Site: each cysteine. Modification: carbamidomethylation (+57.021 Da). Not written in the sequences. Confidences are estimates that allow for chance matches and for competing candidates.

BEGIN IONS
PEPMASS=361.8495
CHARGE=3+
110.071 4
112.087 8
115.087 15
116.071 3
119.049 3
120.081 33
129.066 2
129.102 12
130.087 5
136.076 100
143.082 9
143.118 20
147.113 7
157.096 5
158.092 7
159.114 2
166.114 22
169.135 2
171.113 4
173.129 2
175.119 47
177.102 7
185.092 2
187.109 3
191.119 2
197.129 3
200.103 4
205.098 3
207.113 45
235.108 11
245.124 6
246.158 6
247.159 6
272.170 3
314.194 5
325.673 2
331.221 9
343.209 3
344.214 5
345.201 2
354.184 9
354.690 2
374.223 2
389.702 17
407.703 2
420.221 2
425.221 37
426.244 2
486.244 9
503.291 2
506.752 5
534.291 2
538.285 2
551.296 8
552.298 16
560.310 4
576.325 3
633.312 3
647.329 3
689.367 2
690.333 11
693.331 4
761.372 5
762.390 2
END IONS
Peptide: AYAAGFGDRR 99%
Monoisotopic mass: 1082.5257 Da
Precursor error: +0.9 ppm
Cleavages seen: 7 of 9
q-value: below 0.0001
Measured neutral mass: 1082.527 Da
Assignments: imm. R-NH3 at 112.087, int AA-CO at 115.087, imm. F at 120.081, int AG at 129.066, imm. Y at 136.076, int AA at 143.082, y1-NH3 at 158.092, y2^2 at 166.114, y1 at 175.119, int GF-CO at 177.102, int AAG at 200.103, int GF at 205.098, a2 at 207.113, b2 at 235.108, y2-NH3 at 314.194, y5^2 at 325.673, y2 at 331.221, y6^2 at 354.184, y7^2 at 389.702, y8^2 at 425.221, y4-NH3 at 486.244, y9^2 at 506.752, y5-NH3 at 633.312, y6-NH3 at 690.333, y7-NH3 at 761.372

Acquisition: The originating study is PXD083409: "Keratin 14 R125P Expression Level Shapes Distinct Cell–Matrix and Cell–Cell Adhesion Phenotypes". The sample analysed here came from Homo sapiens. Sample details: material: integrin adhesion complexes from keratinocytes; time: 72 h culture; extract: DTBP-crosslinked integrin adhesion complex isolation, in-gel trypsin digestion. Digested with trypsin. Mass spectrometer used: Q Exactive HF.